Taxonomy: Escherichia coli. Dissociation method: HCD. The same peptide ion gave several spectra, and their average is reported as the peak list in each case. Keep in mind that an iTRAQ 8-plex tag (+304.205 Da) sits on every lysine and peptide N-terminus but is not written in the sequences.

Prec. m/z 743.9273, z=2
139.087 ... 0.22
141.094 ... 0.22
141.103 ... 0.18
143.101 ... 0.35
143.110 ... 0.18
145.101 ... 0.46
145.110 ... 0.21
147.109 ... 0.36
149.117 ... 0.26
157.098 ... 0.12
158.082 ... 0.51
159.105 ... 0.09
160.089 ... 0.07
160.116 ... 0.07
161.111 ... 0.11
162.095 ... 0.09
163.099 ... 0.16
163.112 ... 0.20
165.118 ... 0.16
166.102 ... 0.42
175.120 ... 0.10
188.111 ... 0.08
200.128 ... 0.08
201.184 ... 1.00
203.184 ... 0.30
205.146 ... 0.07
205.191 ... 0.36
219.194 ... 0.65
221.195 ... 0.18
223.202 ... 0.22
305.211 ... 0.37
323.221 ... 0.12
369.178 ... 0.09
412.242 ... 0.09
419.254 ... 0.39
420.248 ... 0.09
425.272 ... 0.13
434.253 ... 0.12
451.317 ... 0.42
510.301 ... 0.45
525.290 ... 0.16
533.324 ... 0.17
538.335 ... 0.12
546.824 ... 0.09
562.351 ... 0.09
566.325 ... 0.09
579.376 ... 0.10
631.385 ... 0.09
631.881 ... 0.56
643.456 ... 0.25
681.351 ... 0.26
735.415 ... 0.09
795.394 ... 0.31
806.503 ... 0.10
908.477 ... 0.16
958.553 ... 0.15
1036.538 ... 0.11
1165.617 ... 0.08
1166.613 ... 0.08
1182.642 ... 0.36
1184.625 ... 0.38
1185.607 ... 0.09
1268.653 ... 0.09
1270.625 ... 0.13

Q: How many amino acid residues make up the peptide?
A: Residues: 7.

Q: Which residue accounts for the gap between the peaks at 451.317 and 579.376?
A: The interval measures 128.059 and matches glutamine (Q), residue mass 128.059.

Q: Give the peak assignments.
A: y1 (451.32), y2 (579.38), y4 (806.50), b1 (419.25), b2 (566.33), b3 (681.35), b4 (795.39), b5 (908.48), b6 (1036.54), y2-NH3 (562.35), precursor-NH3++ (735.42), intact tag (305.21)

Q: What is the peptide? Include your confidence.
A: NFDNIQK (prob. 99%)

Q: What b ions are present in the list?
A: b1, b2, b3, b4, b5 and b6.

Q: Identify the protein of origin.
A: Respiratory nitrate reductase 1 beta chain (narH, P11349), residues 160 to 166.

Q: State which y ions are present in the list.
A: y1, y2 and y4.

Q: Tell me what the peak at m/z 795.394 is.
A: What appears at m/z 795.394 is b4, namely the first 4 residues (NFDN), charge 1+.